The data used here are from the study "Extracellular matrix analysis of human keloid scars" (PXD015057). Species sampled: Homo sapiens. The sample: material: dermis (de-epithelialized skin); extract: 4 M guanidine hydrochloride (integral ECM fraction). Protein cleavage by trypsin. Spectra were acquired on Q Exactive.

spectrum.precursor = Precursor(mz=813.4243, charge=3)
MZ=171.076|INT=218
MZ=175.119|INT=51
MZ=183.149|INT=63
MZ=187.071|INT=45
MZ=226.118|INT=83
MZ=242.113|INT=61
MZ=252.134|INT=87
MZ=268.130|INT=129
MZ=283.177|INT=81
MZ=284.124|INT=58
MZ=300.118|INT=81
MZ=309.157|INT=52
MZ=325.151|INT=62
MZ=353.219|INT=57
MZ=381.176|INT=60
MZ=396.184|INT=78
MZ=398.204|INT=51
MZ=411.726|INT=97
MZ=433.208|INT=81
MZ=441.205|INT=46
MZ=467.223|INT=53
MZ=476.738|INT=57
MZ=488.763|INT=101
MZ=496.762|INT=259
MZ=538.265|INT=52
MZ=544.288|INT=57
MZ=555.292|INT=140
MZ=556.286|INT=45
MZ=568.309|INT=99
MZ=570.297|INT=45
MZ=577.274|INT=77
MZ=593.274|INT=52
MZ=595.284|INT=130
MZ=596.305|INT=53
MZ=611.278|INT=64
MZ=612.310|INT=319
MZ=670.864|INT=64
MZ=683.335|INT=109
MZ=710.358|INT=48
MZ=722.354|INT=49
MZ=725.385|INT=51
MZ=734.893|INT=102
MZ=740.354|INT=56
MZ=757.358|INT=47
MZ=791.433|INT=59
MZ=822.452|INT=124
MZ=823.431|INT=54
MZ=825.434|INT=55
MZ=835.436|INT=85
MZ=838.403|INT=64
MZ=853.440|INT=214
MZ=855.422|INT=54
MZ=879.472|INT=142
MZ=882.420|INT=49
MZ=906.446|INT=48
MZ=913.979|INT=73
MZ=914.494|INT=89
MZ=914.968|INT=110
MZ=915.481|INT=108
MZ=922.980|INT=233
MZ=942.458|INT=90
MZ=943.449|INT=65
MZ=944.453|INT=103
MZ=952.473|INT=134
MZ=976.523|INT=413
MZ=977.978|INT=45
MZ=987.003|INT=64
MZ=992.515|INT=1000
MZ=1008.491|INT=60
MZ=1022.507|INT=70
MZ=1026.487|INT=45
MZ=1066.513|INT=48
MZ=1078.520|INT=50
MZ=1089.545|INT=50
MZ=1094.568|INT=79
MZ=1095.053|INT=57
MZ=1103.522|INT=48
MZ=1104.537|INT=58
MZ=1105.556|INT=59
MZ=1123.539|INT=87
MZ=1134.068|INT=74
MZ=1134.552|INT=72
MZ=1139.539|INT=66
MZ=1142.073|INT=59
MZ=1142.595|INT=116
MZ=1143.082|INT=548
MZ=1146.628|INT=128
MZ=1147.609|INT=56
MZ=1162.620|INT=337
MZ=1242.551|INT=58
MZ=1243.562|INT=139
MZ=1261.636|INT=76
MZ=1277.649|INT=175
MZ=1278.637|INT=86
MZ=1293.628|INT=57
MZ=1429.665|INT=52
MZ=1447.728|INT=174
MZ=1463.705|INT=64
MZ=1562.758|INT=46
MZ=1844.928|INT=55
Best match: none found